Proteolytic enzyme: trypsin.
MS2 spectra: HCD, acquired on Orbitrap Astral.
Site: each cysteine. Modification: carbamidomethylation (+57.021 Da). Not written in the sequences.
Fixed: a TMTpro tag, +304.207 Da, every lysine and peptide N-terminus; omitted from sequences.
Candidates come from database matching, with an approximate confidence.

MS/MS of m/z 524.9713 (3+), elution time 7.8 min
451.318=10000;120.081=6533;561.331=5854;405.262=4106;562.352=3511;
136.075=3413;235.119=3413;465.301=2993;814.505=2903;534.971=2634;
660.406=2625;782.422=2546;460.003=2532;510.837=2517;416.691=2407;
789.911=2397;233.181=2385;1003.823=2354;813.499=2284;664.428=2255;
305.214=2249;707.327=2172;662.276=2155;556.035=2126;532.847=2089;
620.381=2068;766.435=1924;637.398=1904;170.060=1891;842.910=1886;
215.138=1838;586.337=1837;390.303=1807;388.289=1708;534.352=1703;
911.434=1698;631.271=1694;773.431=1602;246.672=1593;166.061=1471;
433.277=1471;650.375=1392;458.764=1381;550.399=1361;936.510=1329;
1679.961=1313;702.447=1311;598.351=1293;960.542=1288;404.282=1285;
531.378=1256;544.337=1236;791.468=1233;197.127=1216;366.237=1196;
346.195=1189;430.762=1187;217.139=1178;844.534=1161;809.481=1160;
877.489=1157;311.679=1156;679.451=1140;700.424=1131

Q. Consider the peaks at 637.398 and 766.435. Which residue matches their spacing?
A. The gap comes to 129.037. The residue that fits is glutamate (E), residue mass 129.043.

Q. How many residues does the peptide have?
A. Its length is 7 residues.

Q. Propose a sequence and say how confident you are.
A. QQVFEWK (confident, 99%)

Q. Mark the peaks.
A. 451.318: y1, 637.398: y2, 766.435: y3, 433.277: b1, 561.331: b2, 660.406: b3, 936.510: b5, 620.381: y2-NH3, 120.081: imm(F), 305.214: cleaved tag

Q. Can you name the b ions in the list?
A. b1, b2, b3 and b5.

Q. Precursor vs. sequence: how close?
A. The deviation from the calculated m/z of 524.9725 is -2.3 ppm.

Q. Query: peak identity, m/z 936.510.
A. The annotation at m/z 936.510 is b5, which stands for the first 5 residues (QQVFE), charge 1+.